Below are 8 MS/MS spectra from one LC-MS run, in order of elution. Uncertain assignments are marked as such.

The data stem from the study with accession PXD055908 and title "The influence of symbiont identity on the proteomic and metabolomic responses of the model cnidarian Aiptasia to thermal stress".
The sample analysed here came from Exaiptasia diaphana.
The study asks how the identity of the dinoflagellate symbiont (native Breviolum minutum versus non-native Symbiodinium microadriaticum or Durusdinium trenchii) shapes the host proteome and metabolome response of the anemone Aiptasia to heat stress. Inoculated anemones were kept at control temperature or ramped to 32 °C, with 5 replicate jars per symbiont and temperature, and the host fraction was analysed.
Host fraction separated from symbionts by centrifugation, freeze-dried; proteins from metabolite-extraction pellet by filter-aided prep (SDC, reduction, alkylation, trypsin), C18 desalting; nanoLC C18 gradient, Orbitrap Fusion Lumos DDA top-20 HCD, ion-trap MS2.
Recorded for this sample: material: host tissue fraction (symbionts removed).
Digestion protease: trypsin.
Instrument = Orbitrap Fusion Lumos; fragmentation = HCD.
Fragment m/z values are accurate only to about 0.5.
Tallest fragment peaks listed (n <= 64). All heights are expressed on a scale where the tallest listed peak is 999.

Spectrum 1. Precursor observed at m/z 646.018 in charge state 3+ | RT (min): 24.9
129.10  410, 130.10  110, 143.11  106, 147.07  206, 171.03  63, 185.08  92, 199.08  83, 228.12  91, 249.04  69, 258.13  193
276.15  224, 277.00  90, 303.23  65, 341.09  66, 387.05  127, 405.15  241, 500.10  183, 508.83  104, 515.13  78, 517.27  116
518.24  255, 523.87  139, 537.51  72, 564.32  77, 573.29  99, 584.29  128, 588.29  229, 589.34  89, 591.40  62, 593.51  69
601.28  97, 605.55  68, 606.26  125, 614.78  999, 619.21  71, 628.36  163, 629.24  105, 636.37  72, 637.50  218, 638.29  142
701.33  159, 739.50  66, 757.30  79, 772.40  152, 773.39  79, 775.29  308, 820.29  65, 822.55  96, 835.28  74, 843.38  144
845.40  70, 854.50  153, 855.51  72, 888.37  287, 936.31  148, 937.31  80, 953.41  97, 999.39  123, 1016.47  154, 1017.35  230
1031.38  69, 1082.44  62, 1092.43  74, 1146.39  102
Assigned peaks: {"y1-H2O+": 129.10, "y1+": 147.07, "b2+": 228.12, "y2+": 303.23, "y4+": 517.27, "b11-H2O++": 573.29, "y5+": 588.29, "y5+ 13C": 589.34, "a6+": 628.36, "y6+": 701.33, "b7+": 757.30, "y7+": 772.40, "y7+ 13C": 773.39, "y8+": 843.38, "y16-H2O++": 845.40, "y16++": 854.50, "y10+": 1031.38, "b10+": 1092.43}
Rank 1: VKTQAQTM[Oxidation]STAALAVDRK as its M+1 isotope (0.99)

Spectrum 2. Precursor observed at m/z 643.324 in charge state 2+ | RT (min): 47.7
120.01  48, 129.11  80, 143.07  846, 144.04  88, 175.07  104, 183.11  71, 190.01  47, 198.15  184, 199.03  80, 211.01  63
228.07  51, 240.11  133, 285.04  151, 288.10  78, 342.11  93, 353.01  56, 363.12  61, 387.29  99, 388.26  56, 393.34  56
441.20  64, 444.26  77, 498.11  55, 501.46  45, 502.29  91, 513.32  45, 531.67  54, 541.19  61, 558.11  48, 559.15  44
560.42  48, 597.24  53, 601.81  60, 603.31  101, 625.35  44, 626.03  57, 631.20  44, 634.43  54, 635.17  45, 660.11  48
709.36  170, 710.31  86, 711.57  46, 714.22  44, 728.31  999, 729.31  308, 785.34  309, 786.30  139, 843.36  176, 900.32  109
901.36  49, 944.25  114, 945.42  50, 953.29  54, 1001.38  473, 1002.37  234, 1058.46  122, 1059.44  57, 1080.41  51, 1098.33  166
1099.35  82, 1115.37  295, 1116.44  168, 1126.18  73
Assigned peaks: {"a1+": 143.07, "y1+": 175.07, "b2+": 285.04, "y2+": 288.10, "b3+": 342.11, "y3+": 387.29, "y4+": 502.29, "b5-NH3+": 541.19, "y5+": 631.20, "precursor-H2O++": 634.43, "y6+": 728.31, "y6+ 13C": 729.31, "y7+": 843.36, "y8+": 944.25, "y8+ 13C": 945.42, "y9+": 1001.38, "y9+ 13C": 1002.37, "y10+": 1115.37, "y10+ 13C": 1116.44}
Rank 1: [Carbamidomethyl]-LNGTDPEDVIR (0.70)

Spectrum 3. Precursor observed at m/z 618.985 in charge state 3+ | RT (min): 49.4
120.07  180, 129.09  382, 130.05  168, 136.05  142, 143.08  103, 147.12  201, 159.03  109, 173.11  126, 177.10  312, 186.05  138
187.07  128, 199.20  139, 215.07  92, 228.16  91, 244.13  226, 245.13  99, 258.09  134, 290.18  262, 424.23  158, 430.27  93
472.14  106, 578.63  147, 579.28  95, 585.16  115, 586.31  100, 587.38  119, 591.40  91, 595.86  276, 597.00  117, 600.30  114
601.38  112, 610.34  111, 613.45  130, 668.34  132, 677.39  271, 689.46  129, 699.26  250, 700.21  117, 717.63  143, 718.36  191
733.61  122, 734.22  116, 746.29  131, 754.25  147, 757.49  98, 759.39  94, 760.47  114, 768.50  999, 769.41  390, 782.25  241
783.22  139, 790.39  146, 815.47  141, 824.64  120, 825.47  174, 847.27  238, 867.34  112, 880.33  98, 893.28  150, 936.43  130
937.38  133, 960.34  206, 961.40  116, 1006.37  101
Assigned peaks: {"a1+ or y1-H2O+": 129.09, "immonium Y": 136.05, "y1+": 147.12, "b2+": 228.16, "b4+": 472.14, "b5+": 585.16, "b10++": 595.86, "b11++": 677.39, "b6+": 699.26, "b6+ 13C": 700.21, "b12++": 734.22, "b13++": 790.39, "b8+": 867.34}
Rank 1: RADELNPAEH[Carbamidomethyl]YILEK (0.85); or RADELNPAE[Carbamidomethyl]HYILEK (0.05)
The fragments leave the site open.

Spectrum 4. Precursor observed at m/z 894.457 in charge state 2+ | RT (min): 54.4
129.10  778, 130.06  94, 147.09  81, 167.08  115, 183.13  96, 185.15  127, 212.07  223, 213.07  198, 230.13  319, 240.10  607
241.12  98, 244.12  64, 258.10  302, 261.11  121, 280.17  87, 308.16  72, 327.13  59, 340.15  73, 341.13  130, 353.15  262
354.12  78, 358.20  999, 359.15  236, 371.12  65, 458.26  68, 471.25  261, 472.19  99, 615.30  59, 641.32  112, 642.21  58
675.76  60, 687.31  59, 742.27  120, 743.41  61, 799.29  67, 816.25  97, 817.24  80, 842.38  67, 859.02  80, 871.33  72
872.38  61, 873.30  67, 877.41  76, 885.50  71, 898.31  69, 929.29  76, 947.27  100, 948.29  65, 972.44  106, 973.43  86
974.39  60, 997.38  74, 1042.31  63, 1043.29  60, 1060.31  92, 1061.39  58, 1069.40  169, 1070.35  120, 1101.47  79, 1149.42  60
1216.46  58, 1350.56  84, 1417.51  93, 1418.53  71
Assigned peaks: {"a1+": 129.10, "y1+": 147.09, "a2+": 230.13, "b2-H2O+": 240.10, "y2-NH3+": 244.12, "b2+": 258.10, "y2+": 261.11, "y3-H2O+": 340.15, "y3-NH3+": 341.13, "b3-H2O+": 353.15, "y3+": 358.20, "y3+ 13C": 359.15, "b3+": 371.12, "b4+": 458.26, "y4+": 471.25, "y4+ 13C": 472.19, "y6+": 641.32, "y6+ 13C": 642.21, "b6+": 687.31, "y7+": 742.27, "y7+ 13C": 743.41, "b7-NH3+": 799.29, "b7+": 816.25, "y8+": 871.33, "precursor-H2O++": 885.50, "y9+": 972.44, "y10+": 1101.47, "y11+": 1216.46, "y13+": 1417.51, "y13+ 13C": 1418.53}
Rank 1: [Carbamidomethyl]-VTLSNDETETGIIPNK (0.70)

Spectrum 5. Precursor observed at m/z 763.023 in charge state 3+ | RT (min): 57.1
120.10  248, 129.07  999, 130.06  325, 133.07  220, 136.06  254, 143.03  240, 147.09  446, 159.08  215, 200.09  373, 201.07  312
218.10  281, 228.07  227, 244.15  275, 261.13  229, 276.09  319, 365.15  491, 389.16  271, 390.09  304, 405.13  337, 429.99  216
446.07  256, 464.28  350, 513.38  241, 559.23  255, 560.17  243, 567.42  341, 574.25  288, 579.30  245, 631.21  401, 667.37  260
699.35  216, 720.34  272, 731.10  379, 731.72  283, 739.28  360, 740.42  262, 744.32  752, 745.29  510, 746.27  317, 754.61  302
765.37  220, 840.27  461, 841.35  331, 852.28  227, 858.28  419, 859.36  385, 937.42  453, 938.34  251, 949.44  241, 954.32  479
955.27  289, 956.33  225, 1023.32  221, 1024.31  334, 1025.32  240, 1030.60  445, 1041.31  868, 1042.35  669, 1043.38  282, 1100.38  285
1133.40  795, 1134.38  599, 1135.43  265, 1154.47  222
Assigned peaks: {"immonium F": 120.10, "y1-H2O+": 129.07, "immonium Y": 136.06, "y1+": 147.09, "y2-H2O+": 200.09, "y2+": 218.10, "y3+": 365.15, "b3+": 446.07, "y4+": 464.28, "b9++": 567.42, "b4+": 574.25, "y5+": 579.30, "b5+": 631.21, "b11++": 667.37, "y6+": 739.28, "b6+": 744.32, "y7+": 840.27, "b7+": 858.28, "y8+": 954.32, "y8+ 13C": 955.27, "y9-H2O+": 1023.32, "y9+": 1041.31, "y9+ 13C": 1042.35, "b9+": 1133.40, "b9+ 13C": 1134.38, "y10+": 1154.47}
Rank 1: [Carbamidomethyl]-KPYQGINC[Carbamidomethyl]DLSNTC[Carbamidomethyl]DVFAK (0.55)

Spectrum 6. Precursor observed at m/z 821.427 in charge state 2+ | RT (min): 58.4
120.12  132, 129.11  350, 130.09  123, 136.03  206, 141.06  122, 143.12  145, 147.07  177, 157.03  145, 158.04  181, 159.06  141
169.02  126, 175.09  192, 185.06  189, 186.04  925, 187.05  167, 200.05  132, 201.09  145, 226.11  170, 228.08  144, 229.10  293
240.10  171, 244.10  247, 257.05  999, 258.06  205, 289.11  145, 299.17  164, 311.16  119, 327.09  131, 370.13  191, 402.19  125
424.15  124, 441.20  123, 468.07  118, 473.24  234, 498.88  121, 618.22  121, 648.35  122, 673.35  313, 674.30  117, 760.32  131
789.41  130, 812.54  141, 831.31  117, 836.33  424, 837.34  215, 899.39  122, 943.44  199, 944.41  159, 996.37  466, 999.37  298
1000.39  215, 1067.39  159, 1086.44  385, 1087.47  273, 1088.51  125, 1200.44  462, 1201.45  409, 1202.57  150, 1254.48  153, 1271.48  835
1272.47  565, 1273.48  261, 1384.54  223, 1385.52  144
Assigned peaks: {"immonium Y": 136.03, "y1-H2O+": 157.03, "a2+ or y1-NH3+": 158.04, "b2-NH3+": 169.02, "y1+": 175.09, "b2+": 186.04, "a3+": 229.10, "b3-NH3+": 240.10, "b3+": 257.05, "y2+": 289.11, "b4+": 370.13, "y3+": 402.19, "b5-NH3+": 424.15, "b5+": 441.20, "y4+": 473.24, "y6+": 673.35, "y6+ 13C": 674.30, "y7+": 836.33, "y7+ 13C": 837.34, "y8+": 999.37, "y8+ 13C": 1000.39, "y9+": 1086.44, "y9+ 13C": 1087.47, "y10+": 1200.44, "y10+ 13C": 1201.45, "y11-NH3+": 1254.48, "y11+": 1271.48, "y11+ 13C": 1272.47, "y12+": 1384.54, "y12+ 13C": 1385.52}
Rank 1: NAAIANSYYTVAINR as its M+1 isotope (0.99)

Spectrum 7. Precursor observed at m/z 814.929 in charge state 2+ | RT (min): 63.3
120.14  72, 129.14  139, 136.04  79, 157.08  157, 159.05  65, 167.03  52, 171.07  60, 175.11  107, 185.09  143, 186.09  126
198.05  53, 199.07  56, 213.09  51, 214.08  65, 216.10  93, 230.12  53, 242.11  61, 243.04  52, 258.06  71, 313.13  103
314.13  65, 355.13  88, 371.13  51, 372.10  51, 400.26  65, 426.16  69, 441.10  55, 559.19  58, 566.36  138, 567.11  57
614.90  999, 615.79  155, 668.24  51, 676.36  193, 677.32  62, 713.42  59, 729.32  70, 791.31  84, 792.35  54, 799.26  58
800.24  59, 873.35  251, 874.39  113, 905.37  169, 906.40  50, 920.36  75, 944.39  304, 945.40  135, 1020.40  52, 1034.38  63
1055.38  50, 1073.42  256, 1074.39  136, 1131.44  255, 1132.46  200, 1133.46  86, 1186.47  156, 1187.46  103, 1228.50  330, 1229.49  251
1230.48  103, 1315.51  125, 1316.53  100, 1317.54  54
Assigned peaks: {"immonium F": 120.14, "a2+ or y1-H2O+": 157.08, "b2-H2O+": 167.03, "y1+": 175.11, "b2+": 185.09, "b3+": 313.13, "b4+": 400.26, "y10++ or a6+": 566.36, "y11++": 614.90, "y6+": 676.36, "y6+ 13C": 677.32, "y7+": 791.31, "y7+ 13C": 792.35, "y8+": 920.36, "y9+": 1034.38, "y10+": 1131.44, "y10+ 13C": 1132.46, "y11+": 1228.50, "y11+ 13C": 1229.49, "y12+": 1315.51, "y12+ 13C": 1316.53}
Rank 1: ALQSPPNEDGAFLIR as its M+1 isotope (0.99)

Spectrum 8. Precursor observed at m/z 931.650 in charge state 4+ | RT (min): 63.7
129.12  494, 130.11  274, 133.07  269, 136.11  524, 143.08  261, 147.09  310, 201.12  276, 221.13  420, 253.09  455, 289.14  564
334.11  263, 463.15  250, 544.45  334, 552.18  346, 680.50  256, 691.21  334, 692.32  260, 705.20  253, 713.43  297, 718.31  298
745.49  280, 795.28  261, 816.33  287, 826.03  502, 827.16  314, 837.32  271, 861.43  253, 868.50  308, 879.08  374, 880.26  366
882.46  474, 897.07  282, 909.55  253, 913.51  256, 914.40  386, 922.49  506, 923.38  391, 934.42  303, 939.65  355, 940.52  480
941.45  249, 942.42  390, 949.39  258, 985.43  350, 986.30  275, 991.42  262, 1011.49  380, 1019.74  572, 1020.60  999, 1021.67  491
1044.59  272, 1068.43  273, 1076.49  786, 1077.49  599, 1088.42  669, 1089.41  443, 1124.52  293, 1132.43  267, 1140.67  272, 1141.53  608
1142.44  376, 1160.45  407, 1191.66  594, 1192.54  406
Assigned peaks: {"y1-H2O+": 129.12, "immonium Y": 136.11, "y1+": 147.09, "y2-NH3+": 201.12, "b2+": 221.13, "y3+": 289.14, "b3+": 334.11, "b4+": 463.15, "y17+++": 680.50, "y6+": 691.21, "y18+++": 718.31, "y14++": 826.03, "y22+++": 861.43, "y15++": 882.46, "y8+": 934.42, "y9+": 991.42, "y26+++": 1044.59, "y18++": 1076.49, "y10+": 1088.42, "y10+ 13C": 1089.41, "b9-NH3+ or y28-H2O+++": 1124.52, "y20++": 1191.66}
Rank 1: YGLEEC[Carbamidomethyl]QC[Carbamidomethyl]TAETELC[Carbamidomethyl]DIC[Carbamidomethyl]C[Carbamidomethyl]KNPGKDEC[Carbamidomethyl]LAAK as its M+1 isotope (0.99)